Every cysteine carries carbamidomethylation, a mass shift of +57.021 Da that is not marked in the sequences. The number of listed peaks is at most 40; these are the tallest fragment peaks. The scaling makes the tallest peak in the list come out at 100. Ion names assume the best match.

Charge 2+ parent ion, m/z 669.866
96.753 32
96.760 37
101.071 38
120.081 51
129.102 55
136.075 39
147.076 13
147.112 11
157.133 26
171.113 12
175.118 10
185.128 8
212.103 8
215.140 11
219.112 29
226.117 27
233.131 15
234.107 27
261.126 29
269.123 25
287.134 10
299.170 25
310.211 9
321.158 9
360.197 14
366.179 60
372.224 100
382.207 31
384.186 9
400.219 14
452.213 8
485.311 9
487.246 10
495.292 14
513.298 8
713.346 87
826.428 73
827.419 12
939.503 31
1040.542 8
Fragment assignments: {"y1+ +K": 147.112, "y3+ +PQ": 372.224, "y4+ +D": 487.246, "y6+ +PE": 713.346, "y7+ +L": 826.428, "y8+ +I": 939.503, "b2+ +IG": 171.113, "b3+ +Q": 299.170, "b4+ +T": 400.219, "b5+ +I": 513.298, "y1-H2O+": 129.102, "b4-H2O+": 382.207, "b5-H2O+": 495.292, "a5+": 485.311, "int TI": 215.140, "int PQ": 226.117, "int GQT-H2O": 269.123, "int GQT": 287.134, "imm. Q": 101.071}
Match: IGQTILPEDPQK
Confidence in the match: 99%
Other contenders: none in contention
Formula: C59H99N15O20 | Monoisotopic mass: 1337.7191 Da | Matched intensity: 57% | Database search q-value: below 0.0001 | From protein: JmjC domain-containing protein (TRIADDRAFT_64017, B3RZL6) | Location: 347-358

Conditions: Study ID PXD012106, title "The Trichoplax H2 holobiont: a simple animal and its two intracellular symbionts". Sample source (organism): Trichoplax sp. H2. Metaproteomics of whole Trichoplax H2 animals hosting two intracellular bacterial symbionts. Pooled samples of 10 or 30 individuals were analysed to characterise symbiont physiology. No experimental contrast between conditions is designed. Sample conditions: material: whole animals. Protein cleavage by trypsin. Recorded with HCD fragmentation (instrument: Q Exactive).